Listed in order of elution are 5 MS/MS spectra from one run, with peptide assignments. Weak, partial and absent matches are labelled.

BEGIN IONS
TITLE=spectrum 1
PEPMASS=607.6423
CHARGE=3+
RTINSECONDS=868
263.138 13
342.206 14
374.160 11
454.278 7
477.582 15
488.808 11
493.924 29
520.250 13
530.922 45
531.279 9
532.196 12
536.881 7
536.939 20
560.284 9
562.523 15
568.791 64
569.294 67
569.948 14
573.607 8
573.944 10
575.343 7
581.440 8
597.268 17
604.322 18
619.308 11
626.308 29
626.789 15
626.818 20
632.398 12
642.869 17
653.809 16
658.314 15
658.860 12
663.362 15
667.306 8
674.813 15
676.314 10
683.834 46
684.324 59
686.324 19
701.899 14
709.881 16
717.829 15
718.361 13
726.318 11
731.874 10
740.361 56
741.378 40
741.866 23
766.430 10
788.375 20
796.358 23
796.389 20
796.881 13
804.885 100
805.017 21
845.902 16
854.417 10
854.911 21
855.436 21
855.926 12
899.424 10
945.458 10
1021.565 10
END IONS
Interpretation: LVEIDN(deam)GKQREFESR - near certain, 98%
Peak annotations: b3 342.206 | y3-NH3 374.160 | y4-H2O 520.250 | y8-H2O 2+ 531.279 | y9-NH3 2+ 560.284 | y9 2+ 568.791 | b10-NH3 2+ 569.294 | y14 3+ 569.948 | y10 2+ 626.308 | y5 667.306 | y11-H2O 2+ 674.813 | y11 2+ 683.834 | y12 2+ 740.361 | y13-NH3 2+ 796.358 | y13 2+ 804.885 | y14-NH3 2+ 845.902 | y14 2+ 854.417

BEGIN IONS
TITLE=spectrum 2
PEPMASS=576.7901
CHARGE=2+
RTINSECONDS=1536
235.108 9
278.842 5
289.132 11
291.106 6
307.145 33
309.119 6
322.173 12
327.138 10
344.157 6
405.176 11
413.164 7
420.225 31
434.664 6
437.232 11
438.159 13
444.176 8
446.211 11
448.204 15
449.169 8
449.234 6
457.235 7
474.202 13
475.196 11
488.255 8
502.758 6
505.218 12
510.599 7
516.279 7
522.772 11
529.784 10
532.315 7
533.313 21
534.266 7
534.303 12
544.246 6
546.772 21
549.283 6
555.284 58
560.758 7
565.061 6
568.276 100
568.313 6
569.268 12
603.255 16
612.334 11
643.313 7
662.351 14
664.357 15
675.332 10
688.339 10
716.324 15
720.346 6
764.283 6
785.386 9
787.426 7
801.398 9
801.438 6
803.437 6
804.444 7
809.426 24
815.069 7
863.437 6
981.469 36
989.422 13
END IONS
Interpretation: K(carb)GDFELLC(cam)K - toss-up, 55% or (carb)-KGDFELLC(cam)K - long shot, 35%
Peak annotations (first sequence): y2-H2O 289.132 | y2 307.145 | b3 344.157 | y3 420.225 | internal GDFE 449.169 | b4-NH3 474.202 | y4-NH3 516.279 | y4 533.313 | parent-NH3 2+ 568.276 | y5 662.351 | b6-NH3 716.324 | y6 809.426 | y8 981.469 | b8-NH3 989.422

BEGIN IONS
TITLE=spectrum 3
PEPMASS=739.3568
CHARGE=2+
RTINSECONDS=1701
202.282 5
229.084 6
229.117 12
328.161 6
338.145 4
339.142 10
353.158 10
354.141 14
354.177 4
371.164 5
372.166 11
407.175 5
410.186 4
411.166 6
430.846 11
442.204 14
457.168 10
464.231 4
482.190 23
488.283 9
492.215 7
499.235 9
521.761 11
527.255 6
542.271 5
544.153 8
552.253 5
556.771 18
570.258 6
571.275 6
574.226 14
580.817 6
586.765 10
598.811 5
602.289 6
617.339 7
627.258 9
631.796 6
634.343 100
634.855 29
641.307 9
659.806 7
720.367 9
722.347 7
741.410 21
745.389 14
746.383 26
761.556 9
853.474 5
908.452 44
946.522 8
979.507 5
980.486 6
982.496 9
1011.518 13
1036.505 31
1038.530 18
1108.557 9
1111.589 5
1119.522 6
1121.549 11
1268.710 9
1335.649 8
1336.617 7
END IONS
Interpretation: (carb)-VGGNAGAYGAEALER - likely, 70%
Peak annotations: b4-H2O 353.158 | b4-NH3 354.141 | b4 371.164 | b5 442.204 | b6-NH3 482.190 | y4 488.283 | b6 499.235 | a7 542.271 | b7-H2O 552.253 | b7 570.258 | y12-H2O 2+ 602.289 | y14-NH3 2+ 659.806 | y7 745.389 | y8 908.452 | y10 1036.505 | y14 1335.649

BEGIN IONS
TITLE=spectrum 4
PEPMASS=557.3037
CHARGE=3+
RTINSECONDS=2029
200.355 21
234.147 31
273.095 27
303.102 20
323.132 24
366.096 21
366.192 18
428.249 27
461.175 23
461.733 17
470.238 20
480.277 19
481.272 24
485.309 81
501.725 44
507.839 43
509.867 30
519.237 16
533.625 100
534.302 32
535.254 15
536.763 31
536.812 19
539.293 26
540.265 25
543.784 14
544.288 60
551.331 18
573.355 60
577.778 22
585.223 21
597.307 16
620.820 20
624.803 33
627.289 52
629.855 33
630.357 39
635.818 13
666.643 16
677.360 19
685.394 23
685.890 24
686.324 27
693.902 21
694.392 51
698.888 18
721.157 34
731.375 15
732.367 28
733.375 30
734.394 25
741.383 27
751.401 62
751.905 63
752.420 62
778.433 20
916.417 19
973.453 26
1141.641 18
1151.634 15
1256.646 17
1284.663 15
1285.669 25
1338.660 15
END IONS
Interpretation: APDQDEIRFLPGLAK - likely, 75%
Peak annotations: y5 485.309 | y14 3+ 533.625 | b9 2+ 536.763 | y11 2+ 629.855 | y11 2+ isotope 630.357 | y12 2+ 693.902 | y13 2+ 751.401 | y13 2+ isotope 751.905

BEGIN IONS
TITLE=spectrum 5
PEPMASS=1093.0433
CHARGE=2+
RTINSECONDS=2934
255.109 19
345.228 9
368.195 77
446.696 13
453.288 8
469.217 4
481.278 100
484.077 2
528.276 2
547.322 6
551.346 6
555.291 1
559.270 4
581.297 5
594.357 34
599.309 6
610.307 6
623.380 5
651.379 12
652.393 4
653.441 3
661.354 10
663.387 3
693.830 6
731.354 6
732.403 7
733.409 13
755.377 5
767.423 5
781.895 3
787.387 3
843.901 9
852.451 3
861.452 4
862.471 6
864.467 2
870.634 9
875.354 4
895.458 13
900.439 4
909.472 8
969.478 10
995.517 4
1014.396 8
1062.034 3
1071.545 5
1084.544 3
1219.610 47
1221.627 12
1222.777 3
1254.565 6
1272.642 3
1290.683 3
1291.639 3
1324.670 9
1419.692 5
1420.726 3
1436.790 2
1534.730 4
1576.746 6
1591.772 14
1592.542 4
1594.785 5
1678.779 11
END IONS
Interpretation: (carb)-PGGLLLGDEAPNFEANTTIGR - very likely, 90%
Peak annotations: b3 255.109 | y3 345.228 | b4 368.195 | b5 481.278 | y5 547.322 | b6 594.357 | y11 2+ 610.307 | b7 651.379 | y6 661.354 | y7 732.403 | y16-H2O 2+ 843.901 | y8 861.452 | b9 895.458 | y17-H2O 2+ 900.439 | y17 2+ 909.472 | parent-NH3 2+ 1084.544 | y11 1219.610 | y12-H2O 1272.642 | b13 1324.670 | y13 1419.692 | y14 1534.730

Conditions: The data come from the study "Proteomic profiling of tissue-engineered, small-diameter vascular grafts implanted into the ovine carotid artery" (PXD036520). The sample derives from Ovis aries. Protease: trypsin. Run on timsTOF Pro.